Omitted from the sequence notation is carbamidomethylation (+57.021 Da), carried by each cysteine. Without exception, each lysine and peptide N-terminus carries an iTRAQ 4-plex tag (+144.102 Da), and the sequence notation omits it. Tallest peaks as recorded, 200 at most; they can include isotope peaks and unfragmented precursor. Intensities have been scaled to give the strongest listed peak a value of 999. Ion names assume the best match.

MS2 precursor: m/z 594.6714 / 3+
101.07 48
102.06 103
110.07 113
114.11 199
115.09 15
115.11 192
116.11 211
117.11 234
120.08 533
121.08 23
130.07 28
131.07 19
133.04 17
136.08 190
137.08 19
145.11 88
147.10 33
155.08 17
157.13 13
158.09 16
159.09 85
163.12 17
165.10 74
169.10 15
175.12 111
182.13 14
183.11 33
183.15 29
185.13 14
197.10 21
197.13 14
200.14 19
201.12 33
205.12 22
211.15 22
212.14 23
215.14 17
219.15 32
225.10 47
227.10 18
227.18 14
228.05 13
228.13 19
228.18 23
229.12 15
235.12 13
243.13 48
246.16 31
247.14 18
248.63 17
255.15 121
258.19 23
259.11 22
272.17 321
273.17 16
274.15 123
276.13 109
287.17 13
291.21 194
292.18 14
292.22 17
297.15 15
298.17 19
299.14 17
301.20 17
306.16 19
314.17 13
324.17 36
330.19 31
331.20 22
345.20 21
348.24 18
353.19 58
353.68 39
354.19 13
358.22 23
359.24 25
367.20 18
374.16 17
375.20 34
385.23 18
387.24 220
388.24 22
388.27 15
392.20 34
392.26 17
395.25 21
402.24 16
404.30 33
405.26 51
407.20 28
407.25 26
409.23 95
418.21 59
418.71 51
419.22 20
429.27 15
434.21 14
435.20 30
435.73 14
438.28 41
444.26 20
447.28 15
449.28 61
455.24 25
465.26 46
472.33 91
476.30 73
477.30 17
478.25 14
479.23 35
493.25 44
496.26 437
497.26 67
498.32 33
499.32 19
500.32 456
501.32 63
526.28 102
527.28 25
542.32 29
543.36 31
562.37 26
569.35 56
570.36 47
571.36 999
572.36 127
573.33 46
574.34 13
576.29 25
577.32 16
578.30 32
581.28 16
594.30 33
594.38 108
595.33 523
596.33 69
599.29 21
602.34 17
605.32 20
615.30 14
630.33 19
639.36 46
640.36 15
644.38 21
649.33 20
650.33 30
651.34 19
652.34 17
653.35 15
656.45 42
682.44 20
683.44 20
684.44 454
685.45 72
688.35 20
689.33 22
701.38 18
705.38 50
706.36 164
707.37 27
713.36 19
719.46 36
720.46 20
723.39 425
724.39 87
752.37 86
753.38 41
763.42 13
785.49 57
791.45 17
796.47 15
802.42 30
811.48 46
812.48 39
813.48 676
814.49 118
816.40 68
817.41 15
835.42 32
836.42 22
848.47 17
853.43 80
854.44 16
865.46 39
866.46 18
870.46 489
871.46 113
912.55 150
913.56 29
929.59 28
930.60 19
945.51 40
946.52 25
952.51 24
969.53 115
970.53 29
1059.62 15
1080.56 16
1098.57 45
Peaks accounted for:
175.12,y1 +R
272.17,y2 +P
409.23,y3 +H
205.12,y3^2
496.26,y4 +S
248.63,y4^2
298.17,y5^2 +V
723.39,y6 +Q
870.46,y7 +F
435.73,y7^2
969.53,y8 +V
1098.57,y9 +E
274.15,b1 +E
387.24,b2 +L
500.32,b3 +L
571.36,b4 +A
684.44,b5 +L
813.48,b6 +E
912.55,b7 +V
1059.62,b8 +F
158.09,y1-NH3
255.15,y2-NH3
392.20,y3-NH3
478.25,y4-H2O
479.23,y4-NH3
577.32,y5-H2O
578.30,y5-NH3
705.38,y6-H2O
706.36,y6-NH3
353.19,y6-H2O^2
353.68,y6-NH3^2
853.43,y7-NH3
952.51,y8-NH3
1080.56,y9-H2O
246.16,a1
359.24,a2
472.33,a3
543.36,a4
656.45,a5
785.49,a6
157.13,int(LA-CO)
185.13,int(LA)
197.10,int(SH-CO)
200.14,int(QV-CO)
201.12,int(EV-CO)
215.14,int(LE-CO)
219.15,int(VF-CO)
225.10,int(SH)
227.18,int(LL)
228.13,int(QV)
229.12,int(EV)
235.12,int(HP)
243.13,int(LE)
247.14,int(VF)
276.13,int(FQ)
306.16,int(VSH-H2O)
314.17,int(ALE)
324.17,int(VSH)
375.20,int(VFQ)
101.07,imm(Q)
102.06,imm(E)
110.07,imm(H)
120.08,imm(F)
145.11,cleaved tag
114.11,tag reporter
115.11,tag reporter
116.11,tag reporter
117.11,tag reporter
121.08,imm(F) isotope
273.17,y2 isotope
354.19,y6-NH3^2 isotope
388.24,b2 isotope
497.26,y4 isotope
501.32,b3 isotope
572.36,b4 isotope
685.45,b5 isotope
707.37,y6-NH3 isotope
724.39,y6 isotope
814.49,b6 isotope
854.44,y7-NH3 isotope
871.46,y7 isotope
913.56,b7 isotope
970.53,y8 isotope
Top candidate: ELLALEVFQVSHPR, probability 0.99
Modifications: only the fixed ones; Chemical formula: C79[13C]3H132N21[15N]O22; Error: -1.9 ppm; Share of listed intensity explained: 69%; Backbone bonds with an ion: 13 of 13; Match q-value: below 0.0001; Protein's organism: Mus musculus; Measured neutral mass: 1780.992 Da

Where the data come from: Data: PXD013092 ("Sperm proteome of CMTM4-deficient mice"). Sample origin: Mus musculus. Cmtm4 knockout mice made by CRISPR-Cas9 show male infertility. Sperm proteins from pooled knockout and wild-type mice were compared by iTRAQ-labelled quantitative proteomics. Protein cleavage by trypsin. Acquisition was done on Q Exactive.